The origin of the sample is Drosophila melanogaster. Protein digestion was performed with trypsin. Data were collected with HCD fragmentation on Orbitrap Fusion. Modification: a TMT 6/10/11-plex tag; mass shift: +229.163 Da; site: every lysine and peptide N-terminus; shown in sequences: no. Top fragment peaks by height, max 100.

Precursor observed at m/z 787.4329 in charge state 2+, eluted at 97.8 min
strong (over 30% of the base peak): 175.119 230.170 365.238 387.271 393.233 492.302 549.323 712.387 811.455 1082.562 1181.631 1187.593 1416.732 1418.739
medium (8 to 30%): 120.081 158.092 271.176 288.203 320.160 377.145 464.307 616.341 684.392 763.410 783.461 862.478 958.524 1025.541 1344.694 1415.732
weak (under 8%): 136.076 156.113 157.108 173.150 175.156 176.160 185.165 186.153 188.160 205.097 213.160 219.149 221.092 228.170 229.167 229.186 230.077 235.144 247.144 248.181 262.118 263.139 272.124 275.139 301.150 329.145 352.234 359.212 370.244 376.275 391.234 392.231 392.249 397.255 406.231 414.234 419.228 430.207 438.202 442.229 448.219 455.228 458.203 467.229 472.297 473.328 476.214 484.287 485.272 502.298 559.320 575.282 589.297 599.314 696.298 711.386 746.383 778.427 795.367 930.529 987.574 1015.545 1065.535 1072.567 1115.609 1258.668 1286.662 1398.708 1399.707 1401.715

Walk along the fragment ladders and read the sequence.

Precursor m/z 787.4329 at 2+ works out to 1572.851 Da neutral mass.

y ions, from the C-terminus, starting at water plus a proton (19.018):
y1 175.119: +156.101 = R
y2 288.203: +113.084 = L/I
y3 387.271: +99.068 = V
y4 502.298: +115.027 = D
y5 559.320: +57.022 = G
y6 616.341: +57.021 = G
y7 763.410: +147.069 = F
y8 862.478: +99.068 = V
y9 1025.541: +163.063 = Y
y10 1082.562: +57.021 = G
y11 1181.631: +99.069 = V
Delta (MH+ - last y): 392.23 = Y with the terminal +229.16

In the b series, reading runs from the N-terminus and begins at a proton (1.007):
b1 393.233: +392.226 = Y with the terminal +229.16
b2 492.302: +99.069 = V
b3 549.323: +57.021 = G
b4 712.387: +163.064 = Y
b5 811.455: +99.068 = V
b6 958.524: +147.069 = F
b7 1015.545: +57.021 = G
b8 1072.567: +57.022 = G
b9 1187.593: +115.026 = D
b10 1286.662: +99.069 = V
Beyond the last b ion, up to the whole peptide (MH+, less water): 269.19 = possibly L/I + R

It matches YVGYVFGGDVLR, which is 1572.850 Da by calculation. The masses do not tell L from I, so that choice is not read from the ladders.

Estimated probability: 99%
Ion assignments: F immonium = 120.081, Y immonium = 136.076, y(1)-18 = 157.108, y(1)-17 = 158.092, y(1) = 175.119, int. VL-28 = 185.165, int. FG = 205.097, int. VL = 213.160, int. VF-28 = 219.149, int. GY = 221.092, int. GGD = 230.077, tag ion = 230.170, int. YV-28 = 235.144, int. VF = 247.144, int. FGG = 262.118, int. YV = 263.139, y(2)-17 = 271.176, int. GDV = 272.124, y(2) = 288.203, int. VGY = 320.160, int. GGDV = 329.145, a(1) = 365.238, y(3)-17 = 370.244, int. FGGD = 377.145, y(3) = 387.271, b(1) = 393.233, int. VGYV = 419.228, a(2) = 464.307, int. GYVF = 467.229, y(4)-18 = 484.287, y(4)-17 = 485.272, b(2) = 492.302, y(4) = 502.298, b(3) = 549.323, y(5) = 559.320, y(6)-17 = 599.314, y(6) = 616.341, a(4) = 684.392, b(4) = 712.387, y(7)-17 = 746.383, y(7) = 763.410, precursor-18(2+) = 778.427, a(5) = 783.461, b(5) = 811.455, y(8) = 862.478, a(6) = 930.529, b(6) = 958.524, b(7) = 1015.545, y(9) = 1025.541, y(10)-17 = 1065.535, b(8) = 1072.567, y(10) = 1082.562, y(11) = 1181.631, b(9) = 1187.593, a(10) = 1258.668, b(10) = 1286.662